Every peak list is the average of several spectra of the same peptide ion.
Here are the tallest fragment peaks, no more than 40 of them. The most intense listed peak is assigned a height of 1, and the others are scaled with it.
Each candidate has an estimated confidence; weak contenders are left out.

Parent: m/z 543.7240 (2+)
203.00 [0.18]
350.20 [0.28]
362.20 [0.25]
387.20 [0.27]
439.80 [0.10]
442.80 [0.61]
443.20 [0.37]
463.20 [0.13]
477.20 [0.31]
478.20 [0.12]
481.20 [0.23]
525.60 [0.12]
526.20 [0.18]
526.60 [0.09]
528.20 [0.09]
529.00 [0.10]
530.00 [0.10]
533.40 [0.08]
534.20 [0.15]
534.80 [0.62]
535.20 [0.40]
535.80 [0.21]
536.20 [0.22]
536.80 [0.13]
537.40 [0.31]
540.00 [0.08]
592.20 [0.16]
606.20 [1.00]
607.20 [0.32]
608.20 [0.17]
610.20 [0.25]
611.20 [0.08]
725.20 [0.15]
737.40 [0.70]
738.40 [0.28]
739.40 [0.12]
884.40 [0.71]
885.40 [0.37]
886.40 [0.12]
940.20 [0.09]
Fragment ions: 362.20 y3 +SQK, 477.20 y4 +D, 606.20 y5 +E, 737.40 y6 +M, 884.40 y7 +F, 442.80 y7++, 203.00 b2 +SD, 350.20 b3 +F, 481.20 b4 +M, 610.20 b5 +E, 725.20 b6 +D, 940.20 b8 +SQ, 463.20 b4-H2O, 592.20 b5-H2O, 534.80 precursor-H2O++, 478.20 y4 isotope, 607.20 y5 isotope, 611.20 b5 isotope, 738.40 y6 isotope, 885.40 y7 isotope
Possible identities:
#1 SDFMEDSQK (0.99)
PTMs: none
Bonds covered: 6 of 8

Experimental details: Organism of origin: Danio rerio. Fragment ions were generated by CID. Low-resolution MS/MS; allow 0.5 m/z on fragment masses.